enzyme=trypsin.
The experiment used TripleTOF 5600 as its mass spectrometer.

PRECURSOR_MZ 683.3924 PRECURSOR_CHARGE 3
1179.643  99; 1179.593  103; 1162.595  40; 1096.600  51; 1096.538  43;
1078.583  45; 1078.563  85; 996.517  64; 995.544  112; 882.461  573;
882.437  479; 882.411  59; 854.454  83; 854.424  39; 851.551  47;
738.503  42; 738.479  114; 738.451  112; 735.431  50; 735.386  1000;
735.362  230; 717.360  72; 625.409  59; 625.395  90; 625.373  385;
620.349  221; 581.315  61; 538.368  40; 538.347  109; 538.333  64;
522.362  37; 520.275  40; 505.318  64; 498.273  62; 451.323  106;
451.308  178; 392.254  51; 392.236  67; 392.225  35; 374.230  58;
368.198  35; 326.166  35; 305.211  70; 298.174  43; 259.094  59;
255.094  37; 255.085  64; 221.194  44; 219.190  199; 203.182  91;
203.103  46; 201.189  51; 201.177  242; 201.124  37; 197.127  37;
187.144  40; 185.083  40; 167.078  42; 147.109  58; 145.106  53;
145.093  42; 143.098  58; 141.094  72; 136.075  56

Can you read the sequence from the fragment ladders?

The neutral mass is 2047.155 Da for the 3+ precursor at m/z 683.3924.

y series | from C-terminus | start H2O + H+ (19.018):
y1 451.323: +432.305 = K(+304.21)
y2 538.347: +87.024 = S
y3 625.373: +87.026 = S
y5 851.551: +226.178 = possibly L/I + L/I
The gap from the last y ion to the whole peptide (MH+) is 1196.61, which corresponds to unidentified residues

From the N-terminus, the b series, with one proton (1.007) as its origin:
b1 392.254: +391.247 = S with the terminal +304.21
b3 620.349: +228.095 = tentatively D + L/I, or E + V, or M + P, or N + N, order unknown
b4 735.386: +115.037 = D
b5 882.461: +147.075 = F
b6 995.544: +113.083 = L/I
b7 1096.600: +101.056 = T

Between the cleavages of b 1096.600 and y 851.551, by the precursor mass: 101.02 = T

Together the steps give [iTRAQ8plex]-S[228.095]DFLTT[226.178]SSK[iTRAQ8plex], with each open stretch written as its mass. L is written for L/I.

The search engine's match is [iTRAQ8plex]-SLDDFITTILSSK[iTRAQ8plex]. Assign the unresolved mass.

- LD: calculated 228.111, observed 228.095
- IL: calculated 226.168, observed 226.178
The whole peptide comes to 2047.166 Da, against 2047.155 measured.

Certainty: 99%
Marked peaks:
735.39 b4
882.46 b5
625.37 y3
620.35 b3
738.48 y4
995.54 b6
538.35 y2
451.32 y1
1179.64 b8-18
1078.56 b7-18
717.36 b4-18
392.25 b1
1096.60 b7
851.55 y5
203.10 int. TT
201.12 int. LS